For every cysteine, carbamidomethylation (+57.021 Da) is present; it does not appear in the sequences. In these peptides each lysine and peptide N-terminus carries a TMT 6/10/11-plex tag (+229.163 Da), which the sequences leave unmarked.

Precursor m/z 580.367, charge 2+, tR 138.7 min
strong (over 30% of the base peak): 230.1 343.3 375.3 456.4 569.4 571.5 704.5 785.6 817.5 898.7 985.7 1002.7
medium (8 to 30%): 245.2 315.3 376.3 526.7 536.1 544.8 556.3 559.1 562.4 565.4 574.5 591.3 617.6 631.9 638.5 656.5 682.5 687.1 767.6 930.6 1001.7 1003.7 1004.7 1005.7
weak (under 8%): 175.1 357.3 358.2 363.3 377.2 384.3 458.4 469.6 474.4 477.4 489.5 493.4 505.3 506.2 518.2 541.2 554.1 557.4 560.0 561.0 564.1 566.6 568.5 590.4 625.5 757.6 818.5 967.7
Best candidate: ILLSELSR (99%)
Mods: only the fixed ones
Chemical formula: C49[13C]4H95N12[15N]O15
Calculated mass: 1158.7175 Da
Share of listed intensity explained: 60%
Bonds covered: 7 of 7
Protein: Eukaryotic translation initiation factor 2 subunit 1 (EIF2S1, P05198)
Position in protein: 46-53
Organism: Homo sapiens
Specificity: one end was not made by the enzyme
Residues whose order the peaks leave open: none
Peak assignments: b(5)+ = 785.6, y(7)+ = 817.5, prec-H2O++ = 571.5, y(3)+ = 375.3, b(6)+ = 898.7, b(3)+ = 569.4, b(1)+ = 343.3, b(7)+ = 985.7, b(2)+ = 456.4, y(6)+ = 704.5, a(1)+ = 315.3, y(5)+ = 591.3, b(5)-H2O+ = 767.6, b(4)+ = 656.5, y(3)+ isotope = 376.3, y(2)-NH3+ = 245.2, b(4)-H2O+ = 638.5, y(1)+ = 175.1, a(5)+ = 757.6, y(3)-NH3+ = 358.2, b(7)-H2O+ = 967.7, y(3)-H2O+ = 357.3, y(7)+ isotope = 818.5

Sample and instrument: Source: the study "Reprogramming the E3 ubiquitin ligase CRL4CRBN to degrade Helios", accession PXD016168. Sample from Homo sapiens. Digest: trypsin. The spectra come from Orbitrap Fusion Lumos, and fragmentation was by CID. MS2 resolution: low (0.5 m/z tolerance).